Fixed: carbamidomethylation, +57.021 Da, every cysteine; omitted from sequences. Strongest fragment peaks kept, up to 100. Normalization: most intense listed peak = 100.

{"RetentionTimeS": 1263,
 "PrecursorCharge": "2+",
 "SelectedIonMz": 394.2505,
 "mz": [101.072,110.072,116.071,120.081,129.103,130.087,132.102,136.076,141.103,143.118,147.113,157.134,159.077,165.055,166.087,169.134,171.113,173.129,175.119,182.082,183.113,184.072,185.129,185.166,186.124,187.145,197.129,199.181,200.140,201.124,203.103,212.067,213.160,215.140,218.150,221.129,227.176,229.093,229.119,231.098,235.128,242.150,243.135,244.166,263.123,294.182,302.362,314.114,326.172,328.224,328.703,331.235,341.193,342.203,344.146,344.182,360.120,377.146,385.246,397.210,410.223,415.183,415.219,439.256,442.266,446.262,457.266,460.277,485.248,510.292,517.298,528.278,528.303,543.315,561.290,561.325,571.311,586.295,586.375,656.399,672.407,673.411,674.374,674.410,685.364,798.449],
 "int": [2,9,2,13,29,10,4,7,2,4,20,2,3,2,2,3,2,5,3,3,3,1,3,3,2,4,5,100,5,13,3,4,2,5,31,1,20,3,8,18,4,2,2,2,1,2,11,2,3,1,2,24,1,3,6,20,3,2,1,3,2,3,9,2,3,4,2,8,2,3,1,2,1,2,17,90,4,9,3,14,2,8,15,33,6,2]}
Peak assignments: [(147.11, "y1 +K"), (218.15, "y2 +A"), (331.24, "y3 +I"), (460.28, "y4 +E"), (215.14, "b2 +TI"), (328.22, "b3 +I"), (457.27, "b4 +E"), (129.10, "y1-H2O"), (130.09, "y1-NH3"), (200.14, "y2-H2O"), (201.12, "y2-NH3"), (442.27, "y4-H2O"), (197.13, "b2-H2O"), (439.26, "b4-H2O"), (187.15, "a2"), (385.25, "parent-H2O 2+")]
Rank 1: TIIEIAK
How sure: fairly confident
PTMs: none; Theoretical neutral mass: 786.4851 Da; Mass error: +1.7 ppm; Intensity explained: 23%; Backbone bonds with an ion: 5 of 6; Observed mass: 786.486 Da

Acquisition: Source organism: Legionella pneumophila. The proteins were cleaved with trypsin. Spectra were acquired by HCD fragmentation; the instrument was Q Exactive.